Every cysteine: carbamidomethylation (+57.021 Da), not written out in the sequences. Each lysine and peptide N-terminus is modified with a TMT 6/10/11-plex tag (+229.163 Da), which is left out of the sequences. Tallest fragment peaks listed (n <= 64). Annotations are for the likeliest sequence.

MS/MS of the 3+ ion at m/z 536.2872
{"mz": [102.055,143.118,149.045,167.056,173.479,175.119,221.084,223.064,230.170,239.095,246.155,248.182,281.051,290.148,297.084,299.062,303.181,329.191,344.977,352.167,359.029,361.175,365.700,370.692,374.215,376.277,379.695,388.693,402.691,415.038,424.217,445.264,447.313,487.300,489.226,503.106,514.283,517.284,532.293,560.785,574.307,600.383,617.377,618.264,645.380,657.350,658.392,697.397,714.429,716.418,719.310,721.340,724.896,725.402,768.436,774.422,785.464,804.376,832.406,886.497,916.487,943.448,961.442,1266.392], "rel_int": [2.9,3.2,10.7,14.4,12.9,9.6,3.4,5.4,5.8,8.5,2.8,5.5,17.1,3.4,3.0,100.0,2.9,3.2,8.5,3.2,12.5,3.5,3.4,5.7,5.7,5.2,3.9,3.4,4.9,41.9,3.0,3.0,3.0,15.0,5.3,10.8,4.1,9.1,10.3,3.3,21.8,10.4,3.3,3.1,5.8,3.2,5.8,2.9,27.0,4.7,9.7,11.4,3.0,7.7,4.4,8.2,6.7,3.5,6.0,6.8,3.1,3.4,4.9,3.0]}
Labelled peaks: y1 175.119, y2 246.155, y3 374.215, y4 487.300, y5 600.383, y6 714.429, y7 785.464, b3 517.284, b4 574.307, b5 721.340, y6-NH3 697.397, y7-NH3 768.436, b6-H2O 804.376, intact tag 230.170
What it could be:
- TADGM(ox)TANLLQAR - 99%
Modified residues: oxidation on M5 | Elemental formula: C63[13C]4H116N19[15N]O23S | Calculated mass: 1605.8347 Da | Error: +3.1 ppm | Explained intensity: 25% | Bond coverage: 10 of 12 | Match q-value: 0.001 | Source protein: FAS1 domain-containing protein (CHLRE_12g492700v5, A0A2K3D1W1) | Species: Chlamydomonas reinhardtii | Measured neutral mass: 1605.840 Da | Order taken from the database: T1-D3

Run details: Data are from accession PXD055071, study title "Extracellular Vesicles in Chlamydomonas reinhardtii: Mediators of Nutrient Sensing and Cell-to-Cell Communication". Taxonomy: Chlamydomonas reinhardtii. Conditions of this sample: material: extracellular vesicles from culture medium. Proteolytic enzyme: trypsin. Spectra were acquired by HCD fragmentation; the instrument was Orbitrap Fusion.